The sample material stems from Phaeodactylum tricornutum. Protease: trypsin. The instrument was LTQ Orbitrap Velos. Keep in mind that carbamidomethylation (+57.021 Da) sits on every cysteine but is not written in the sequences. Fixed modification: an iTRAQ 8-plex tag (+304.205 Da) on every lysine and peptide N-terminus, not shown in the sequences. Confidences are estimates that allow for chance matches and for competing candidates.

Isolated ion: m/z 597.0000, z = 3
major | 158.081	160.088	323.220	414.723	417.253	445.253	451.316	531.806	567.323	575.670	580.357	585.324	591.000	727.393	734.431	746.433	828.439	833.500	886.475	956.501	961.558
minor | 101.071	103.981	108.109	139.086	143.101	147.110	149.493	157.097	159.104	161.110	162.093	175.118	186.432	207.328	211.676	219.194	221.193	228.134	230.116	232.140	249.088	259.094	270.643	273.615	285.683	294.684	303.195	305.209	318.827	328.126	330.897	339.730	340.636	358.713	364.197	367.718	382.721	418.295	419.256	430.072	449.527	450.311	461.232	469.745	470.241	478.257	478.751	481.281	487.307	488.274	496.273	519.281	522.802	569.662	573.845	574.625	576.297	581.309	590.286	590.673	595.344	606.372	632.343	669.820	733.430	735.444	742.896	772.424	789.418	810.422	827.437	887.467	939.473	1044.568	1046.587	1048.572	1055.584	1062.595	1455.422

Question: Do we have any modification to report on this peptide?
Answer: Affirmative: oxidation on M8.

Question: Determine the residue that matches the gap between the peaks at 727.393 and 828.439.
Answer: Subtraction gives 101.046, which matches the residue mass of threonine (T) (101.048).

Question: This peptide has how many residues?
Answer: The peptide has 10 residues.

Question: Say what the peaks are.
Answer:
101.071	Q immonium
228.134	internal QV
249.088	internal TM(+15.99)
305.209	tag ion
364.197	y3++
414.723	y4++
418.295	b1
451.316	y1
469.745	y5-H2O++
470.241	y5-NH3++
478.751	y5++
519.281	y6-H2O++
575.670	prec-CH4SO+++
580.357	y2
591.000	prec-H2O+++
606.372	b3
727.393	y3
734.431	b4
810.422	y4-H2O
828.439	y4
833.500	b5
939.473	y5-NH3
956.501	y5
961.558	b6
1062.595	b7

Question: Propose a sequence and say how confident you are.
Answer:
1. LSTQVQTM(+15.99)EK (0.99)

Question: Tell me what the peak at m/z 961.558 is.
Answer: The identity of the m/z 961.558 peak is b6: the first 6 residues (LSTQVQ), charge 1+.

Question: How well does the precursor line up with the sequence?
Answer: Calc. m/z 597.0044, error -7.3 ppm.

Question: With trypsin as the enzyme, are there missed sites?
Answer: No site was missed.

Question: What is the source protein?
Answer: FAZ1 C-terminal region domain-containing protein (PHATRDRAFT_48607, B7G7V1), residues 115 to 124.